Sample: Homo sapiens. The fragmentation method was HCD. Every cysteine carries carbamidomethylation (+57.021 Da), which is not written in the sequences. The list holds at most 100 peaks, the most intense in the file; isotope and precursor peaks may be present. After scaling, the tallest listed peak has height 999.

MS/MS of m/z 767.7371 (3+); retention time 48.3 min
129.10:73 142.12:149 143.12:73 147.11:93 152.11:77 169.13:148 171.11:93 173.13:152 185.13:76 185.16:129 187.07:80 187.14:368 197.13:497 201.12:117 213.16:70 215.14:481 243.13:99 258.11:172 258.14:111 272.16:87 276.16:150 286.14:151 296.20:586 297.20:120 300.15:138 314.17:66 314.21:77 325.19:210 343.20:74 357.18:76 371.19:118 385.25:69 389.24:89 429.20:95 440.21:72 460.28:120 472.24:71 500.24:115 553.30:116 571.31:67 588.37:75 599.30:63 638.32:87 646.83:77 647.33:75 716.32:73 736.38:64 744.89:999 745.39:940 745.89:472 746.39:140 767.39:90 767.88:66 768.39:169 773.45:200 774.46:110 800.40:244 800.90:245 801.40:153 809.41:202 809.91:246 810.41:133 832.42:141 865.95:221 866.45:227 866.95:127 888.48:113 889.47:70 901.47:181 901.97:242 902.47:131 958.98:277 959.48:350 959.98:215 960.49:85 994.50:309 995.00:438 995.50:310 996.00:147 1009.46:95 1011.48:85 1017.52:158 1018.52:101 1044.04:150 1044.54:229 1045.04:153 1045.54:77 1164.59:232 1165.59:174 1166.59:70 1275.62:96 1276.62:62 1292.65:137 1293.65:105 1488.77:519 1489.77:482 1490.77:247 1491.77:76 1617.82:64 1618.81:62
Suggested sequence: LTVADALEPVQFEDGEKIVVQ(deam) (prob. 99%)
Theoretical neutral mass: 2300.1788 Da; Explained intensity: 88%; Backbone bonds with an ion: 12 of 20
Matched peaks:
m/z 744.89: y13++
m/z 745.39: y13++ isotope
m/z 296.20: b3-H2O
m/z 1488.77: y13
m/z 197.13: b2-H2O
m/z 1489.77: y13 isotope
m/z 215.14: b2
m/z 745.89: y13++ 2nd isotope
m/z 995.00: y18++ isotope
m/z 187.14: a2
m/z 959.48: y17++ isotope
m/z 995.50: y18++ 2nd isotope
m/z 994.50: y18++
m/z 958.98: y17++
m/z 1490.77: y13 2nd isotope
m/z 809.91: y14++ isotope
m/z 800.90: y14-H2O++ isotope
m/z 800.40: y14-H2O++
m/z 901.97: y16++ isotope
m/z 1164.59: y10
m/z 1044.54: y19++ isotope
m/z 866.45: y15++ isotope
m/z 865.95: y15++
m/z 959.98: y17++ 2nd isotope
m/z 325.19: internal PVQ
m/z 809.41: y14++
m/z 773.45: y7
m/z 901.47: y16++
m/z 1165.59: y10 isotope
m/z 258.11: internal ADA
m/z 1017.52: y9
m/z 801.40: y14-H2O++ 2nd isotope
m/z 1045.04: y19++ 2nd isotope
m/z 173.13: internal TV-CO
m/z 286.14: internal VAD
m/z 1044.04: y19++
m/z 996.00: y18++ 3rd isotope
m/z 746.39: y13++ 3rd isotope
m/z 300.15: internal DAL
m/z 1292.65: y11
m/z 810.41: y14++ 2nd isotope
m/z 902.47: y16++ 2nd isotope
m/z 185.16: internal IV-CO
m/z 866.95: y15++ 2nd isotope
m/z 297.20: b3-H2O isotope
m/z 371.19: internal ADAL
m/z 201.12: internal TV
m/z 553.30: b6-H2O
m/z 888.48: y8
m/z 258.14: internal EK
m/z 774.46: y7 isotope
m/z 1293.65: y11 isotope
m/z 1018.52: y9 isotope
m/z 243.13: internal LE
m/z 1275.62: y11-NH3
m/z 429.20: internal DALE
m/z 171.11: internal VA
m/z 638.32: y11-NH3++
m/z 272.16: internal TVA
m/z 960.49: y17++ 3rd isotope
m/z 187.07: internal AD
m/z 314.21: b3
m/z 646.83: y11++
m/z 1045.54: y19++ 3rd isotope
m/z 1491.77: y13 3rd isotope
m/z 357.18: internal VADA
m/z 185.13: internal AL
m/z 647.33: y11++ isotope
m/z 143.12: internal VA-CO
m/z 213.16: internal IV
m/z 1166.59: y10 2nd isotope
m/z 385.25: b4
m/z 571.31: b6
m/z 314.17: internal ALE
m/z 736.38: y13-NH3++
m/z 1617.82: y14
m/z 1618.81: y14 isotope
m/z 1276.62: y11-NH3 isotope